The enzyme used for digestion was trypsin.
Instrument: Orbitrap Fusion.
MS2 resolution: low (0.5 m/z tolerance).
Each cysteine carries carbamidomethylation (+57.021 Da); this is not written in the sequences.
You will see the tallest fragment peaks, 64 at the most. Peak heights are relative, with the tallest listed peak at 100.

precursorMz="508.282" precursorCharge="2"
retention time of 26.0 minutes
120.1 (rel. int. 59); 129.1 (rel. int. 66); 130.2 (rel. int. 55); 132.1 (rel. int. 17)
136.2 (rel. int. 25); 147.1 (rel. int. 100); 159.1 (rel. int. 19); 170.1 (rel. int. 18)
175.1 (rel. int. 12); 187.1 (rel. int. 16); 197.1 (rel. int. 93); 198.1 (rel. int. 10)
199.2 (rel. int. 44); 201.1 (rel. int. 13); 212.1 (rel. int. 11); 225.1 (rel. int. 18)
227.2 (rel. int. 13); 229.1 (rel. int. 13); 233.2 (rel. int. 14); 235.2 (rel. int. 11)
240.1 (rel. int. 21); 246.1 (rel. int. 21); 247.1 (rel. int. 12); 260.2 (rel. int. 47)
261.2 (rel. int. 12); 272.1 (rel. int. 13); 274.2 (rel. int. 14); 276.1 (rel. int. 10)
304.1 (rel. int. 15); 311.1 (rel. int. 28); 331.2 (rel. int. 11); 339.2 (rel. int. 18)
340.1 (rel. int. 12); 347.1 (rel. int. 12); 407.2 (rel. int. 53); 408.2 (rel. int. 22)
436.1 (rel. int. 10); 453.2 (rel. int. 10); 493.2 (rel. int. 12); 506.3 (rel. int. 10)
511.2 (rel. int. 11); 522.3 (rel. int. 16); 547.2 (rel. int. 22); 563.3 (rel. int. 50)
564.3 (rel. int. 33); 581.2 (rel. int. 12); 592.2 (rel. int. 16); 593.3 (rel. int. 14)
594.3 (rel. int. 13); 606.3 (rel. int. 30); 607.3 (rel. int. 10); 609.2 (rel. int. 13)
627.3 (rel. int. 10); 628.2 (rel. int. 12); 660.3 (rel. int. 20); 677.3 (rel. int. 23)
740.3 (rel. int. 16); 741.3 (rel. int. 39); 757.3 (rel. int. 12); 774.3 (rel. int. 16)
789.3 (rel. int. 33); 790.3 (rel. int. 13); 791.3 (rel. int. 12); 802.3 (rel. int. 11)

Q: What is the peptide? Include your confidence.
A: [Gln->pyro-Glu]-QINNGVFIK [very strong]

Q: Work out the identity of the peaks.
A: 120.1 Imm-F | 129.1 y1-18 | 147.1 y1 | 197.1 a2 | 225.1 b2 | 260.2 y2 | 311.1 a3 | 339.2 b3 | 407.2 y3 | 453.2 b4 | 493.2 b5-17 | 506.3 y4 | 563.3 y5 | 592.2 b6-17 | 609.2 b6 | 660.3 y6-17 | 677.3 y6

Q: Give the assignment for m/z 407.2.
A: The signal at m/z 407.2 is annotated y3: the last 3 residues (FIK), charge 1+.

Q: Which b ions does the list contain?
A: b2, b3, b4 and b6.

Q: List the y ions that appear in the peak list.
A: y1, y2, y3, y4, y5 and y6.

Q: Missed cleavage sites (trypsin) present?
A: Count: 0.